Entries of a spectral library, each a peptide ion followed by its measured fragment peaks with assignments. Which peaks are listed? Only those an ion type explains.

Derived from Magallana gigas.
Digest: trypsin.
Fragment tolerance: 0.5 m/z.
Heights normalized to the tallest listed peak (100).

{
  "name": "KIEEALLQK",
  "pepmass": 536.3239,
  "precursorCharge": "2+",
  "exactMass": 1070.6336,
  "msms": [[225.2, 3, "b2-NH3"], [242.2, 5, "b2"], [258.2, 5, "y2-NH3"], [275.3, 4, "y2"], [353.3, 3, "b3-H2O"], [388.4, 6, "y3"], [500.4, 11, "b4"], [501.3, 9, "y4"], [527.5, 100, "prec-H2O^2"], [528.2, 32, "prec-NH3^2"], [571.4, 3, "b5"], [572.3, 11, "y5"], [573.4, 5, "y5 iso1"], [683.4, 4, "y6-H2O"], [684.4, 12, "b6"], [685.4, 6, "b6 iso1"], [701.4, 17, "y6"], [702.4, 5, "y6 iso1"], [797.4, 16, "b7"], [798.5, 8, "b7 iso1"], [812.4, 6, "y7-H2O"], [830.4, 58, "y7"], [831.4, 21, "y7 iso1"], [908.5, 3, "b8-NH3"], [925.5, 15, "b8"], [943.5, 47, "y8"], [944.5, 22, "y8 iso1"]]
}
Confidence: almost certain, 99%

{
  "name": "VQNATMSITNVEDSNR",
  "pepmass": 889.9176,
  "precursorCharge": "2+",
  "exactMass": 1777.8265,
  "msms": [[376.3, 12, "y3"], [413.3, 7, "b4"], [491.3, 23, "y4"], [492.2, 6, "y4 iso1"], [496.4, 6, "b5-H2O"], [620.3, 50, "y5"], [621.3, 14, "y5 iso1"], [627.4, 14, "b6-H2O"], [645.3, 15, "b6"], [714.5, 8, "b7-H2O"], [719.4, 24, "y6"], [767.5, 10, "y14-H2O^2"], [776.7, 11, "y14^2"], [827.5, 14, "b8-H2O"], [833.5, 45, "y7"], [834.4, 16, "y7 iso1"], [840.7, 7, "y15^2"], [845.6, 19, "b8"], [846.5, 9, "b8 iso1"], [881.2, 34, "prec-H2O^2"], [934.5, 100, "y8"], [935.5, 46, "y8 iso1"], [1047.5, 28, "y9"], [1048.5, 14, "y9 iso1"], [1134.6, 74, "y10"], [1135.6, 40, "y10 iso1"], [1141.5, 8, "b11-H2O"], [1159.6, 21, "b11"], [1160.6, 11, "b11 iso1"], [1265.6, 26, "y11"], [1266.6, 19, "y11 iso1"], [1288.6, 9, "b12"], [1289.7, 6, "b12 iso1"], [1366.7, 23, "y12"], [1367.6, 19, "y12 iso1"], [1403.7, 9, "b13"], [1437.7, 8, "y13"], [1551.8, 12, "y14"], [1552.9, 9, "y14 iso1"]]
}
Confidence: almost certain, 99%